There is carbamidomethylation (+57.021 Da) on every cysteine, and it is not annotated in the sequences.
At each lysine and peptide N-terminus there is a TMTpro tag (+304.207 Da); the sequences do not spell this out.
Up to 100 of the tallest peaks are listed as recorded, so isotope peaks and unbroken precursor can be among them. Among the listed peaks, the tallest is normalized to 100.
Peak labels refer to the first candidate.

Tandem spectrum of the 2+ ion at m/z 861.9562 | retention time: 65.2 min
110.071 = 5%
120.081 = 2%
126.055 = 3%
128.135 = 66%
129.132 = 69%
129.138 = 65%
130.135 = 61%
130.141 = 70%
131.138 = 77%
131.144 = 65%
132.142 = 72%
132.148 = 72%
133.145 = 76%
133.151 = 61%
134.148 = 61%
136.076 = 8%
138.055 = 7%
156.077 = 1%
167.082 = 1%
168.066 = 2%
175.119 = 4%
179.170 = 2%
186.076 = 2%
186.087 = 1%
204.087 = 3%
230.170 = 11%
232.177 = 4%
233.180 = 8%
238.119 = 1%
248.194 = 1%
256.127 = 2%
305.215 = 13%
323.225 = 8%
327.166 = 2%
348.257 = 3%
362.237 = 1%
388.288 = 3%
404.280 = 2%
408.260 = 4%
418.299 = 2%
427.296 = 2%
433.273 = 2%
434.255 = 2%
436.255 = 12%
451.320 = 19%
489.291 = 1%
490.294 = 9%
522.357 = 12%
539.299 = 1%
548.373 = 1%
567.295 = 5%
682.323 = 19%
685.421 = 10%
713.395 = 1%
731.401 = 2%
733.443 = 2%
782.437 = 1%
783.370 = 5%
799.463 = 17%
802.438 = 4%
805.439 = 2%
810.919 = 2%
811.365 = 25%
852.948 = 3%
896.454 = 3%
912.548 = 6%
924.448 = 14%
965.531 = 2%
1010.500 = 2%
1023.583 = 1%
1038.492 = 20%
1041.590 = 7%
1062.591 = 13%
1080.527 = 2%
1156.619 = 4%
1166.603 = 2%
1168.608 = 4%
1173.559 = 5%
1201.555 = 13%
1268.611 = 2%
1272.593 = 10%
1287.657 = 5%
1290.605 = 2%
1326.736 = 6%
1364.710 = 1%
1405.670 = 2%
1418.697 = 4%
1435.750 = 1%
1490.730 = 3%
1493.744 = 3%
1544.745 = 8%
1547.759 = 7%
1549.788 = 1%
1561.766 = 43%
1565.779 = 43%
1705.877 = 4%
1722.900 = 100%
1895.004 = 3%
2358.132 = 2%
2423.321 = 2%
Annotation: 128.135 is tag reporter, 129.132 is tag reporter, 129.138 is tag reporter, 130.135 is tag reporter, 130.141 is tag reporter, 131.138 is tag reporter, 131.144 is tag reporter, 132.142 is tag reporter, 132.148 is tag reporter, 133.145 is tag reporter, 133.151 is tag reporter, 134.148 is tag reporter, 136.076 is Imm-Y, 305.215 is tag ion, 408.260 is a(1), 436.255 is b(1), 451.320 is y(1), 522.357 is y(2), 539.299 is a(2), 567.295 is b(2), 682.323 is b(3), 685.421 is y(3), 782.437 is y(4)-17, 783.370 is a(4), 799.463 is y(4), 811.365 is b(4), 852.948 is p-18(2+), 896.454 is a(5), 912.548 is y(5), 924.448 is b(5), 1010.500 is a(6), 1023.583 is y(6)-18, 1038.492 is b(6), 1041.590 is y(6), 1156.619 is y(7), 1173.559 is a(7), 1201.555 is b(7), 1272.593 is b(8), 1287.657 is y(8), 1722.900 is p
Peptide call: MMDEINYAK [0.99]
Calculated monoisotopic mass: 1721.8978 Da; Mass error: +0.1 ppm; Share of listed intensity explained: 81%; Cleavages seen: 8 of 8; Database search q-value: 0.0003; Protein's organism: Rattus norvegicus; Order taken from the database: none

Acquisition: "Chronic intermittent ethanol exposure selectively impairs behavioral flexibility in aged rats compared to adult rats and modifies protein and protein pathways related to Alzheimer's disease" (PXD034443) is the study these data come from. Sample source (organism): Rattus norvegicus. Sample conditions: material: hippocampus; time: aged (70 weeks old at start); tmt mix: ethanol gavage and water gavage rats; fraction: 2. Digestion protease: trypsin. Instrument used: Q Exactive HF.